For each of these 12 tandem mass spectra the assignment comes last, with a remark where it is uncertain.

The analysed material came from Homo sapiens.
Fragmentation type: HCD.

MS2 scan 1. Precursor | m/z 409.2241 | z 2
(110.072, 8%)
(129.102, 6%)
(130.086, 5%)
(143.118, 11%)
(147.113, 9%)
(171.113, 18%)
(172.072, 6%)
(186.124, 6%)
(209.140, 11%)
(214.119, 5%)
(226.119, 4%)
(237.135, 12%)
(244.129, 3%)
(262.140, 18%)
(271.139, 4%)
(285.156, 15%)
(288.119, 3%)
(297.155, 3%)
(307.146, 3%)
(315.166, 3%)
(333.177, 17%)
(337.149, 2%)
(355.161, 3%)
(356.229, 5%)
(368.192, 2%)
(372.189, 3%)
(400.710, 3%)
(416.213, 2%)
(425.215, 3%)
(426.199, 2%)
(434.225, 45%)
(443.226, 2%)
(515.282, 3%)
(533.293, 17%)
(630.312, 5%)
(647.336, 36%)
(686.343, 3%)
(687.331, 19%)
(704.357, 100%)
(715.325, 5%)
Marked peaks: y1+ at 147.113, y2+ at 262.140, y3+ at 333.177, y4+ at 434.225, y5+ at 533.293, y6+ at 647.336, y7+ at 704.357, b2+ at 171.113, b3+ at 285.156, y1-H2O+ at 129.102, y1-NH3+ at 130.086, y2-H2O+ at 244.129, y3-H2O+ at 315.166, y4-H2O+ at 416.213, y5-H2O+ at 515.282, y6-NH3+ at 630.312, y7-H2O+ at 686.343, y7-NH3+ at 687.331, a2+ at 143.118, p-NH3++ at 400.710, internal GN at 172.072, internal NV-CO at 186.124, internal NV at 214.119, internal GNV at 271.139, internal TAD at 288.119, internal GNVT at 372.189
First choice: LGNVTADK (confidence 99%)

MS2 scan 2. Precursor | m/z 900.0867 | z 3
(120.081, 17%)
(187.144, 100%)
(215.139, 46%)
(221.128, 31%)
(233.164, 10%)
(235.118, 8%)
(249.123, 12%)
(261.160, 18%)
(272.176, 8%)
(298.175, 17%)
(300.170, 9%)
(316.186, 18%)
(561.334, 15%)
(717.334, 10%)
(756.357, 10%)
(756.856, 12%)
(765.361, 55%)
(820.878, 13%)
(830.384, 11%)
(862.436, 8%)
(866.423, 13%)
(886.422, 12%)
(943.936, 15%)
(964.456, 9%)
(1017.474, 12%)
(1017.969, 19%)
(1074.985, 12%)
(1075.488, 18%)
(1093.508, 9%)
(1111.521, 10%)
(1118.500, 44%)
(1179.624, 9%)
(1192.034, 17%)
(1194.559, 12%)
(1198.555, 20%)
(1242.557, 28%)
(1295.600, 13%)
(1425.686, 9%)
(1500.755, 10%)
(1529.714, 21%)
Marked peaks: y5+ at 561.334, y7+ at 862.436, y9+ at 1093.508, y10+ at 1194.559, y11+ at 1295.600, y13+ at 1529.714, y13++ at 765.361, y15++ at 886.422, y16++ at 943.936, y17++ at 1017.474, y18++ at 1074.985, y19++ at 1118.500, y20++ at 1192.034, y21++ at 1242.557, b2+ at 215.139, b3+ at 316.186, y9-H2O+ at 1075.488, y13-H2O++ at 756.357, y14-H2O++ at 820.878, b3-H2O+ at 298.175, a2+ at 187.144, internal TF-CO at 221.128, internal PH at 235.118, internal TF at 249.123, Imm-F at 120.081, y13-H2O++ M+1 at 756.856, y17++ M+1 at 1017.969
First choice: TLTFSDFDIEPHTTC[+57.0215]AWDSVTVR (confidence 99%)

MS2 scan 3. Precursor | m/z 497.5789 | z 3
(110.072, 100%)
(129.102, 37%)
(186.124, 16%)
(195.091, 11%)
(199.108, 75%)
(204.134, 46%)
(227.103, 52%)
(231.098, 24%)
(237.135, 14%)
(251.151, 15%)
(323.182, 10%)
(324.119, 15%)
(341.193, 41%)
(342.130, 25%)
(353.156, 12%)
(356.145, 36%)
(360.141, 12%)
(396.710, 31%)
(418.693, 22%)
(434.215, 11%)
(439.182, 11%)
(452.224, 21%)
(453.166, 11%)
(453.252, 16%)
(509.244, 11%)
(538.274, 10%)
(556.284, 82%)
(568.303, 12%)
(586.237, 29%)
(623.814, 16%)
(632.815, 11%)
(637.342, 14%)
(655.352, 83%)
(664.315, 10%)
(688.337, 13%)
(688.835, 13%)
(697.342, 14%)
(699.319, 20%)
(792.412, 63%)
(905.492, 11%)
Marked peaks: y2+ at 204.134, y3+ at 341.193, y5+ at 556.284, y6+ at 655.352, y7+ at 792.412, y7++ at 396.710, y8+ at 905.492, y8++ at 453.252, y11++ at 632.815, y12++ at 697.342, b2+ at 227.103, b3+ at 356.145, b5+ at 586.237, b6+ at 699.319, b7++ at 418.693, y1-H2O+ at 129.102, y2-H2O+ at 186.124, y3-H2O+ at 323.182, y4-NH3+ at 452.224, y5-H2O+ at 538.274, y6-H2O+ at 637.342, y11-H2O++ at 623.814, y12-H2O++ at 688.337, b4-H2O+ at 439.182, a2+ at 199.108, internal ET at 231.098, internal HV at 237.135, internal IH at 251.151, internal EET-H2O at 342.130, internal SQH at 353.156, internal EET at 360.141, Imm-H at 110.072, y12-H2O++ M+1 at 688.835
First choice: PEETEIHVSQHGK (confidence 99%)

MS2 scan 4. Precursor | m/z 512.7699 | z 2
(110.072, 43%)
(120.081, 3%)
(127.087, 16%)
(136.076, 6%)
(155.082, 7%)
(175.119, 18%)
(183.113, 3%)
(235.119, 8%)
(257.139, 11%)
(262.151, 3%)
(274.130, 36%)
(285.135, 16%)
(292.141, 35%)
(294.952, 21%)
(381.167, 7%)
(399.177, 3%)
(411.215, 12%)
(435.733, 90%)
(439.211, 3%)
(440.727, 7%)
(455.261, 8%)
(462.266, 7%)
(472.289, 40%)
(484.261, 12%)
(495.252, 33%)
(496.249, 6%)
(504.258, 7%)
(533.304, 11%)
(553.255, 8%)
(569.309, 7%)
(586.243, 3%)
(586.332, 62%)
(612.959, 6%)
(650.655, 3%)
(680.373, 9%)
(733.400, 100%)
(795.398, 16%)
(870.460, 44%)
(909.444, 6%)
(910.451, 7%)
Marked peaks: y1+ at 175.119, y2+ at 262.151, y4+ at 472.289, y5+ at 586.332, y6+ at 733.400, y7+ at 870.460, y7++ at 435.733, y8++ at 484.261, b2+ at 155.082, b3+ at 292.141, b4+ at 439.211, b5+ at 553.255, y4-NH3+ at 455.261, y5-NH3+ at 569.309, b3-H2O+ at 274.130, a2+ at 127.087, a4+ at 411.215, p-NH3++ at 504.258, internal PH at 235.119, internal HF-CO at 257.139, internal HF at 285.135, internal HFN at 399.177, Imm-H at 110.072, Imm-F at 120.081
First choice: GPHFNPLSR (confidence 99%)

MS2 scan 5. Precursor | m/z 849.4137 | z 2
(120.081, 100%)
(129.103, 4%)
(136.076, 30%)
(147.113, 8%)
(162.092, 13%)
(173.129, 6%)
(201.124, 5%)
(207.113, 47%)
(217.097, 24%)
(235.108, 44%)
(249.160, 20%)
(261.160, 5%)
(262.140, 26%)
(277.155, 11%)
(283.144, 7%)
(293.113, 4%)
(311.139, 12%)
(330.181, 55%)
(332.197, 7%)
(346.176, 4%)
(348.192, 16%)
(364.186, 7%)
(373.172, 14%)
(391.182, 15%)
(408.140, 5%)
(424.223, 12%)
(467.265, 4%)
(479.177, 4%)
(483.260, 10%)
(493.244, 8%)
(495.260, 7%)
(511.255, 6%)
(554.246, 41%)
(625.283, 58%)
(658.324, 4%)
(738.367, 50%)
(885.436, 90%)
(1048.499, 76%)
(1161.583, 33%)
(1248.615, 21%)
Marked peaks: y1+ at 147.113, y2+ at 262.140, y3+ at 391.182, y4+ at 554.246, y5+ at 625.283, y6+ at 738.367, y7+ at 885.436, y8+ at 1048.499, y9+ at 1161.583, y10+ at 1248.615, y1-H2O+ at 129.103, y3-H2O+ at 373.172, internal SL-CO at 173.129, internal SL at 201.124, internal FS-CO at 207.113, internal FS-H2O at 217.097, internal FS at 235.108, internal LY-CO at 249.160, internal FL at 261.160, internal LY at 277.155, internal YF-CO at 283.144, internal YE at 293.113, internal YF at 311.139, internal FSL-H2O at 330.181, internal FLA at 332.197, internal SLY-H2O at 346.176, internal FSL at 348.192, internal SLY at 364.186, internal YED at 408.140, internal LYF at 424.223, internal AYED at 479.177, internal YFLA at 495.260, internal FSLY at 511.255, Imm-F at 120.081, Imm-Y at 136.076
First choice: [+43.0058]-MKFSLYFLAYEDK (confidence 85%); else MK[+43.0058]FSLYFLAYEDK (confidence 15%)
Same sequence; the site is what is uncertain.

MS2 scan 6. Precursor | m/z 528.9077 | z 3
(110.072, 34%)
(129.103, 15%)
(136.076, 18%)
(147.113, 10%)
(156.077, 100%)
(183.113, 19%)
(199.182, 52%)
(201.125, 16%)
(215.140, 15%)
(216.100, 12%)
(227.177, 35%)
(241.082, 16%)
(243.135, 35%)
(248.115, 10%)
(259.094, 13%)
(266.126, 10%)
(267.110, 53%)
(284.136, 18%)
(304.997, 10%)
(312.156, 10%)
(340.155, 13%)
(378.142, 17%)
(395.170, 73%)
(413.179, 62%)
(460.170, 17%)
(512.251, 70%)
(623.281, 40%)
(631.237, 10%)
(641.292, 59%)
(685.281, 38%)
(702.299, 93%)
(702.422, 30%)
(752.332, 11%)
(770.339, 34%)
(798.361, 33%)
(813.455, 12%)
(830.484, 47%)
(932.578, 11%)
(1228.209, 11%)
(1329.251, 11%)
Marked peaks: y1+ at 156.077, y2+ at 284.136, y3+ at 413.179, y4+ at 512.251, y5+ at 641.292, y6+ at 770.339, b2+ at 243.135, b6+ at 702.299, y2-H2O+ at 266.126, y2-NH3+ at 267.110, y3-H2O+ at 395.170, y4-NH3++ at 248.115, y5-H2O+ at 623.281, y6-H2O+ at 752.332, b3-NH3+ at 340.155, b7-NH3+ at 798.361, a2+ at 215.140, internal NT at 216.100, internal EE-H2O at 241.082, internal EE at 259.094, internal NTED at 460.170, Imm-H at 110.072
First choice: LENTEDIEEVEQH (confidence 99%)

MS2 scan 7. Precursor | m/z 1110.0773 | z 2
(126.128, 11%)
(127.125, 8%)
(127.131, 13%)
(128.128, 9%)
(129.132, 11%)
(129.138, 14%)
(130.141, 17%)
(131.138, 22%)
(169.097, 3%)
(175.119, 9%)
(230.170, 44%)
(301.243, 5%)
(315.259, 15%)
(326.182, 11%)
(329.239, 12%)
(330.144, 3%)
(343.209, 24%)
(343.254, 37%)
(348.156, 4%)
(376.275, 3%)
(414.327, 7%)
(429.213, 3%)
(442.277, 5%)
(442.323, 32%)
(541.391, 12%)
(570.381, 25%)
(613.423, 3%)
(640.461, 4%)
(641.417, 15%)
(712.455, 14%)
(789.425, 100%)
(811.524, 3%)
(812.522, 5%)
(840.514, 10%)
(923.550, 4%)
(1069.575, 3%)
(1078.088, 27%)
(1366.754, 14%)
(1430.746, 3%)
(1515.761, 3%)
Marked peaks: y1+ at 175.119, y3+ at 343.209, y4+ at 442.277, y7+ at 789.425, y3-NH3+ at 326.182, internal PYS-H2O at 330.144, internal PYS at 348.156
First choice: TKLVQAAQM[+15.9949]LQSDPYSVPAR (confidence 60%); else another sequence or form (confidence 40%)

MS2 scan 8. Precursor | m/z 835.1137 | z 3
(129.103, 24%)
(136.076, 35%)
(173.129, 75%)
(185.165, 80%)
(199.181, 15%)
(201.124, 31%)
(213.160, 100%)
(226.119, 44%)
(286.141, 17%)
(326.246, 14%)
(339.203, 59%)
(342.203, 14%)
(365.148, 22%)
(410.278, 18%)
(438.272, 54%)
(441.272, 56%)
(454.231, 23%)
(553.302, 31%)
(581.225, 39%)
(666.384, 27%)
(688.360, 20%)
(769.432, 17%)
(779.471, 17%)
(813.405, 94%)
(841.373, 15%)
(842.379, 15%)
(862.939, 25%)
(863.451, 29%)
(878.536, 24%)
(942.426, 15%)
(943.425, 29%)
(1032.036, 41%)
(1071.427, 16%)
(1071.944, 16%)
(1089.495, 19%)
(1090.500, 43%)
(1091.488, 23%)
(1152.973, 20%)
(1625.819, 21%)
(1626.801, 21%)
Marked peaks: y7+ at 769.432, y17+ at 1625.819, y17++ at 813.405, y18++ at 862.939, y21++ at 1032.036, b2+ at 213.160, b3+ at 326.246, b4+ at 441.272, b6+ at 666.384, b7+ at 779.471, b8+ at 878.536, y1-H2O+ at 129.103, a2+ at 185.165, internal PQL at 339.203, internal LLD at 342.203, internal PQLV at 438.272, internal LDPQ at 454.231
First choice: VLLDPQLVPGGGASEMAVAHALTEK (confidence 90%)

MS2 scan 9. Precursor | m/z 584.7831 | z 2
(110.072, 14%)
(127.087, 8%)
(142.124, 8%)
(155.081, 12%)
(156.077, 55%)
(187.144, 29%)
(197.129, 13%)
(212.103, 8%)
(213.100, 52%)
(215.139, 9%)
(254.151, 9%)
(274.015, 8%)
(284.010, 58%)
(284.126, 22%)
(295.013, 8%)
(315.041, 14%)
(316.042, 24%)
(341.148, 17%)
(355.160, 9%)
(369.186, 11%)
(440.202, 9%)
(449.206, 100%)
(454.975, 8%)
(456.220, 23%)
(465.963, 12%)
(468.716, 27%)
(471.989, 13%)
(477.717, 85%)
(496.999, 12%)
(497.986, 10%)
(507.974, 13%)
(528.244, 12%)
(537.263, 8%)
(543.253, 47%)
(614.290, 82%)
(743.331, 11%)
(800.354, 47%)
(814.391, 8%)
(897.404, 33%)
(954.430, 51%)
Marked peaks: y1+ at 156.077, y2+ at 213.100, y4+ at 369.186, y5+ at 456.220, y6+ at 543.253, y7+ at 614.290, y8+ at 743.331, y9+ at 800.354, y10+ at 897.404, y10++ at 449.206, y11+ at 954.430, y11++ at 477.717, y12++ at 528.244, b2+ at 215.139, y10-H2O++ at 440.202, y11-H2O++ at 468.716, b2-H2O+ at 197.129, b3-H2O+ at 254.151, b6-H2O+ at 537.263, a2+ at 187.144, internal GP-CO at 127.087, internal GP at 155.081, internal GPG at 212.103, internal PGE at 284.126, internal GPGE at 341.148, internal PGEA at 355.160, Imm-H at 110.072
First choice: LTGPGEASSGVGH (confidence 99%)

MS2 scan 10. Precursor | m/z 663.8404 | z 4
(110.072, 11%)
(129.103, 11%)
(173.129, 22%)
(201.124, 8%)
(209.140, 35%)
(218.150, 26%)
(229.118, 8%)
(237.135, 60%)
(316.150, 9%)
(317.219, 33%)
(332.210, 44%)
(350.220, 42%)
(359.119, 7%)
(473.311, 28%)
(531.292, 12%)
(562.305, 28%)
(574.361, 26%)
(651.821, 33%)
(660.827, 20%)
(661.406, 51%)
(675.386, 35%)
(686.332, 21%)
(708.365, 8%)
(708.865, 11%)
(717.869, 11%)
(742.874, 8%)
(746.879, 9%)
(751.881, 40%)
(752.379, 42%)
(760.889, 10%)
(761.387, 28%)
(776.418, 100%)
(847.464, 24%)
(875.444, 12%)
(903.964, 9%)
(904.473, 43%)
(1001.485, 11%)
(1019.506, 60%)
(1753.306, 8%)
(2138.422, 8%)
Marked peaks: y2+ at 218.150, y3+ at 317.219, y5+ at 473.311, y6+ at 574.361, y8+ at 776.418, y9+ at 847.464, y10+ at 904.473, y11+ at 1019.506, b2+ at 237.135, b3+ at 350.220, b5+ at 562.305, b6+ at 675.386, b9++ at 531.292, b12++ at 660.827, b14++ at 760.889, y1-H2O+ at 129.103, y2-NH3+ at 201.124, y11-H2O+ at 1001.485, b3-H2O+ at 332.210, b12-H2O++ at 651.821, b13-H2O++ at 708.365, b13-NH3++ at 708.865, b14-H2O++ at 751.881, b14-NH3++ at 752.379, a2+ at 209.140, internal DL at 229.118, internal SLD at 316.150, internal DGAD at 359.119, Imm-H at 110.072
First choice: HVLPDLKEEDGSLSLDGADSTGVVAK (confidence 99%)

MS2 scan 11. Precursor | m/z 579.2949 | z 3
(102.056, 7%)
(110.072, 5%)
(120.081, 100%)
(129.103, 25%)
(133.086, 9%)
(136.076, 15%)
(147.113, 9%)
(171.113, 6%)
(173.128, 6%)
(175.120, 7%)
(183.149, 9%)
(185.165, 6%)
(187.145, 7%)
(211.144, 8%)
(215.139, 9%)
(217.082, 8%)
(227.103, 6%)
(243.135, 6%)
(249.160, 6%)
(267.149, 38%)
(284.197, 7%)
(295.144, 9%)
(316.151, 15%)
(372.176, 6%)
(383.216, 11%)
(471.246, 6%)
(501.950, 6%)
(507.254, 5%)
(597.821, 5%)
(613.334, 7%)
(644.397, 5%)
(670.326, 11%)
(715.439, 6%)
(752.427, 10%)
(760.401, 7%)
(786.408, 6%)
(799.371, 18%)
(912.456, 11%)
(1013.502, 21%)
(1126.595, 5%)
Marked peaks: y1+ at 175.120, y3+ at 383.216, y6+ at 670.326, y7+ at 799.371, y8+ at 912.456, y9+ at 1013.502, y9++ at 507.254, y10+ at 1126.595, y11++ at 613.334, b2+ at 295.144, a2+ at 267.149, internal IT-CO at 187.145, internal IT at 215.139, internal TD at 217.082, internal IE at 243.135, internal TDV at 316.151, Imm-E at 102.056, Imm-H at 110.072, Imm-F at 120.081
First choice: FFTDVITIETADHAR (confidence 99%)

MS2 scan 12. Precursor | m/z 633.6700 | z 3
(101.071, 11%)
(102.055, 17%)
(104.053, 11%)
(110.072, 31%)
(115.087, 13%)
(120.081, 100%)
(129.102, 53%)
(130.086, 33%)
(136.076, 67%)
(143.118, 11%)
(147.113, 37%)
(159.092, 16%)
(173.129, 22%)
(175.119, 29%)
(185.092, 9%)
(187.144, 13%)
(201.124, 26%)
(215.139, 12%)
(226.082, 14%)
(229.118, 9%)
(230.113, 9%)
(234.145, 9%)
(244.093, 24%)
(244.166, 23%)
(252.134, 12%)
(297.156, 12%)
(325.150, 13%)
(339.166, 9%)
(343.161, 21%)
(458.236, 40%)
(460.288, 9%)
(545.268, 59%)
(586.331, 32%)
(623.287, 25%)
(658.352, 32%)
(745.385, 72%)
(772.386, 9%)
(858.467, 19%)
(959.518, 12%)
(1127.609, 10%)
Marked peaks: y1+ at 175.119, y4+ at 458.236, y5+ at 545.268, y6+ at 658.352, y7+ at 745.385, y8+ at 858.467, y9+ at 959.518, y11+ at 1127.609, a1+ at 102.055, a2+ at 215.139
First choice: EIVLTQ[+0.9840]SPATLSLSPGER (confidence 70%); else EIVLTQSPATLSLSPGER via the M+1 peak (confidence 20%)
Either deamidation, or the instrument picked a heavier isotope.